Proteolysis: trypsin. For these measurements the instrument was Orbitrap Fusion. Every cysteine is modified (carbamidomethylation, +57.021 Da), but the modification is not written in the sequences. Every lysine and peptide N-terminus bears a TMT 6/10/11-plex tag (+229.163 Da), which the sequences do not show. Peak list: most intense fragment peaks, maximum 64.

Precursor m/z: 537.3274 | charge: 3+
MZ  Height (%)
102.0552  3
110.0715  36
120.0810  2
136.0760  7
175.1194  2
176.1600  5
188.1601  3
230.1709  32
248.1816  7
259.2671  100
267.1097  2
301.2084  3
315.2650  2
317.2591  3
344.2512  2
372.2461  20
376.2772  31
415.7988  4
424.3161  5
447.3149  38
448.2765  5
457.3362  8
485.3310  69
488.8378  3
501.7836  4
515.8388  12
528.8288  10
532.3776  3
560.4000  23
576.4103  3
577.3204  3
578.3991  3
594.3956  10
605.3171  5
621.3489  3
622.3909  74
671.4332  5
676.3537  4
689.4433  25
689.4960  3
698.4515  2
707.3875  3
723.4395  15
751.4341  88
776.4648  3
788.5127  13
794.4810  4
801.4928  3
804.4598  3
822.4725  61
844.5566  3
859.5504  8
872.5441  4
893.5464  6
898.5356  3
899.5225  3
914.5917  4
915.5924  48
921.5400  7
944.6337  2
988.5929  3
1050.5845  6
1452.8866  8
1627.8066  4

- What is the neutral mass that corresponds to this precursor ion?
  That works out to 1608.960 Da: (m/z − 1.00728) × 3.

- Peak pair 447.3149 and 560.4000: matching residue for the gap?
  The separation is 113.0851, consistent with leucine or isoleucine (L/I) at residue mass 113.0841.

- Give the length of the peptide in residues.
  Residues: 11.

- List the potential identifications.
  1. AAIHEAVEIAK (prob. 0.99)

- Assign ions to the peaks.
  102.06 [E immonium], 110.07 [H immonium], 230.17 [intact tag], 267.11 [int HE], 301.21 [b1], 344.25 [a2], 372.25 [b2], 376.28 [y1], 447.31 [y2], 457.34 [a3], 485.33 [b3], 560.40 [y3], 594.40 [a4], 622.39 [b4], 671.43 [y4-H2O], 689.44 [y4], 723.44 [a5], 751.43 [b5], 788.51 [y5], 794.48 [a6], 804.46 [b6-H2O], 822.47 [b6], 859.55 [y6], 893.55 [a7], 921.54 [b7], 988.59 [y7], 1050.58 [b8]

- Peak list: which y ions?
  y1, y2, y3, y4, y5, y6 and y7.

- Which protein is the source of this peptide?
  Probable ribosomal RNA small subunit methyltransferase B (rsmB, P94464), residues 98 to 108.